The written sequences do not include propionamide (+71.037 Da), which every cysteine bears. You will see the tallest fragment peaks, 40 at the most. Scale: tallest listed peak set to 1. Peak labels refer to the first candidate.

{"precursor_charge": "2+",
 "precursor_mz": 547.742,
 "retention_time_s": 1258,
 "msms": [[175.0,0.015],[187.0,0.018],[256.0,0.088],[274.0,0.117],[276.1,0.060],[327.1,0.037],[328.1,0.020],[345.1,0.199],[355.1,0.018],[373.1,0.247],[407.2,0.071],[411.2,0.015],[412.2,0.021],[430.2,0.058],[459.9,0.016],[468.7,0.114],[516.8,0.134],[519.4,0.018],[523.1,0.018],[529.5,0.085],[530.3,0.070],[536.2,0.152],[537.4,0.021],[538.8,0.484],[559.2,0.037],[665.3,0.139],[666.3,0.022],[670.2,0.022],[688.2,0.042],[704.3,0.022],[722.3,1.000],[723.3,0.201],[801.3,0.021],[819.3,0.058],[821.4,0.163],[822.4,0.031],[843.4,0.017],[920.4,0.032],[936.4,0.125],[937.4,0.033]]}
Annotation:
175.0,y1
276.1,y2
407.2,y3
536.2,y4
665.3,y5
722.3,y6
821.4,y7
936.4,y8
468.7,y8^2+
274.0,b3
373.1,b4
430.2,b5
559.2,b6
688.2,b7
819.3,b8
920.4,b9
704.3,y6-H2O
256.0,b3-H2O
355.1,b4-H2O
412.2,b5-H2O
670.2,b7-H2O
801.3,b8-H2O
345.1,a4
538.8,precursor-H2O^2+
537.4,y4 isotope
666.3,y5 isotope
723.3,y6 isotope
822.4,y7 isotope
937.4,y8 isotope
ID: GTDVGEEMTR
Assignment confidence: 0.99
Elemental formula: C42H71N13O19S
Theoretical neutral mass: 1093.4710 Da
Share of listed intensity explained: 89%
Order not shown by the fragments: G1-T2

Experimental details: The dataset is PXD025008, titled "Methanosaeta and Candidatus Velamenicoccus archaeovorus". The peptides come from proteins digested with trypsin. Fragment spectra were generated by CID and measured on LTQ Orbitrap Velos. Expect fragment mass errors of up to 0.5 m/z.